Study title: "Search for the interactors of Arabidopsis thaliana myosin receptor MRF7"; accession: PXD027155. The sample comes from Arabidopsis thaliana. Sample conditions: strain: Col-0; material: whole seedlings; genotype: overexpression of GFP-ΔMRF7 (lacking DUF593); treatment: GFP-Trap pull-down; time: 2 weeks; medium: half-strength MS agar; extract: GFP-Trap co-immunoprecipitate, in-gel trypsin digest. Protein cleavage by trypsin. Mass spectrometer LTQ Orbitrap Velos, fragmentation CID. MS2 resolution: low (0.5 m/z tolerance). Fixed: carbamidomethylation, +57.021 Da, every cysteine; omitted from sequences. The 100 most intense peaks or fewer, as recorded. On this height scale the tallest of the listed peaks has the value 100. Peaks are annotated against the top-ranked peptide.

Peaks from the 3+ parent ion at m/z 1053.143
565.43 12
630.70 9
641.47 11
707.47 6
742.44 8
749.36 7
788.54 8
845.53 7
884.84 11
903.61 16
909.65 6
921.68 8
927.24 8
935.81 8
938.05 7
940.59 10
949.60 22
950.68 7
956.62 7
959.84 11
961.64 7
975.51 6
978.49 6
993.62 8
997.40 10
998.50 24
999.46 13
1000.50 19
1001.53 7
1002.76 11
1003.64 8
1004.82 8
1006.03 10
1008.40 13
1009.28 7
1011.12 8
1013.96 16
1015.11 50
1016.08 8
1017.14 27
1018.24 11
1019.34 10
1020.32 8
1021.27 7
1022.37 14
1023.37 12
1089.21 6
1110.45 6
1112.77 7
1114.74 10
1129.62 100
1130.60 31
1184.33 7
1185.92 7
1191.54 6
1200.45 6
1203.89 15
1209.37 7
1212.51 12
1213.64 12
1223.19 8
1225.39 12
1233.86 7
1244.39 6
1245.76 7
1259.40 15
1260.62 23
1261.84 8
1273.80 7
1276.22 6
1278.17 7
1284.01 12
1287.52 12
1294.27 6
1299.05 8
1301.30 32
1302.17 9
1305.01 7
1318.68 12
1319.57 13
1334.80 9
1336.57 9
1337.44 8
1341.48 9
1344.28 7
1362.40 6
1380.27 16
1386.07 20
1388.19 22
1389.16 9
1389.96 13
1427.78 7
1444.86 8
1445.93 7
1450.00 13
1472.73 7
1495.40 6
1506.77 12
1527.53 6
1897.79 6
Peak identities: 641.47: y7; 788.54: y8; 903.61: y9; 1129.62: y11; 565.43: y11^2+; 1260.62: y12; 1301.30: y22^2+; 1318.68: b11; 884.84: b14^2+; 1897.79: b15; 949.60: b15^2+; 1015.11: b16^2+; 1259.40: b20^2+; 1287.52: b21^2+; 1386.07: b23^2+; 1450.00: b25^2+; 1427.78: y25-H2O^2+; 940.59: b15-H2O^2+; 1006.03: b16-H2O^2+
Assignment: VWAEAPDEKYECE(+14.02)FEMPEDFGPVGAIK
How sure: tentative, 50%
Lower-ranked matches: VWAEAPDEK(+14.02)YECEFEMPEDFGPVGAIK (doubtful, 15%); VWAEAPDEKYE(+14.02)CEFEMPEDFGPVGAIK (doubtful, 10%); VWAEAPDEKYECEFE(+14.02)MPEDFGPVGAIK (doubtful, 5%); another sequence or form (doubtful, 20%)
Localization is not certain.
Neutral mass: 3156.407 Da